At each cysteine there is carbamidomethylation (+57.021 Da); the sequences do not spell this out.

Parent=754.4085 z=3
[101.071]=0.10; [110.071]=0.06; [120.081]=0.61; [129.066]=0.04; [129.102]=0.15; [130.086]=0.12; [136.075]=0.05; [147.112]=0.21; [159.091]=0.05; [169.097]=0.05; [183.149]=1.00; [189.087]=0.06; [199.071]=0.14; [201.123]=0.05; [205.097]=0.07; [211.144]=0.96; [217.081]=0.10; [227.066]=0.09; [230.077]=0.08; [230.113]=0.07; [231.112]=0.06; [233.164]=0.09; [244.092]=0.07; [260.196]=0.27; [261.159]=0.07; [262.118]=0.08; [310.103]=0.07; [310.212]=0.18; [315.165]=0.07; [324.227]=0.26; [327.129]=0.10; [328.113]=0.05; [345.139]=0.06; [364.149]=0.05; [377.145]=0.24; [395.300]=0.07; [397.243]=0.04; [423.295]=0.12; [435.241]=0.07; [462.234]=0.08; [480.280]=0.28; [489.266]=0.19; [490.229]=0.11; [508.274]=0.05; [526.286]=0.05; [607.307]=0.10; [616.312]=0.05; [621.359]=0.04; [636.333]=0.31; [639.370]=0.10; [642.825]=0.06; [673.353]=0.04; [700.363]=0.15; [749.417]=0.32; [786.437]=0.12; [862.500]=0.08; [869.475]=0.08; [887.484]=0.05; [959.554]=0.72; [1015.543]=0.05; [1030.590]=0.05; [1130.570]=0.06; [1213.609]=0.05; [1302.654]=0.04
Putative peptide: LPLVSEFTQDTAPIIFGGDIK (prob. 0.95)
Mods: none
Theoretical neutral mass: 2260.1991 Da
Precursor mass error: +2.0 ppm
Observed mass: 2260.204 Da
Order not fixed by the main ion series: L1-P2, S5-E6, G17-D19
Peak assignments: 147.11 y1; 260.20 y2; 489.27 y5; 636.33 y6; 749.42 y7; 862.50 y8; 959.55 y9; 480.28 y9++; 1030.59 y10; 211.14 b2; 324.23 b3; 423.30 b4; 639.37 b6; 786.44 b7; 887.48 b8; 1015.54 b9; 1130.57 b10; 1302.65 b12; 129.10 y1-H2O; 130.09 y1-NH3; 621.36 b6-H2O; 869.48 b8-H2O; 1213.61 b11-H2O; 183.15 a2; 395.30 a4; 169.10 int. AP; 189.09 int. SE-CO; 199.07 int. SE-H2O; 205.10 int. FG; 217.08 int. SE; 230.08 int. GGD; 230.11 int. TQ; 233.16 int. IF-CO; 244.09 int. QD; 261.16 int. IF; 262.12 int. FGG; 310.21 int. PLV; 327.13 int. TQD-H2O; 345.14 int. TQD; 364.15 int. SEF; 377.15 int. FGGD; 397.24 int. PLVS; 526.29 int. PLVSE; 673.35 int. PLVSEF; 101.07 immonium Q; 120.08 immonium F

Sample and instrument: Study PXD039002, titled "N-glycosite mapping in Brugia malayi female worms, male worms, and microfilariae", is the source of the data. In terms of species, the sample is from Brugia malayi. Sample conditions: material: microfilariae; time: microfilariae; treatment: PNGase F deglycosylation in 18O water; extract: total tryptic peptides (no enrichment). Enzymatic digestion was performed using trypsin. Setup: Q Exactive, HCD.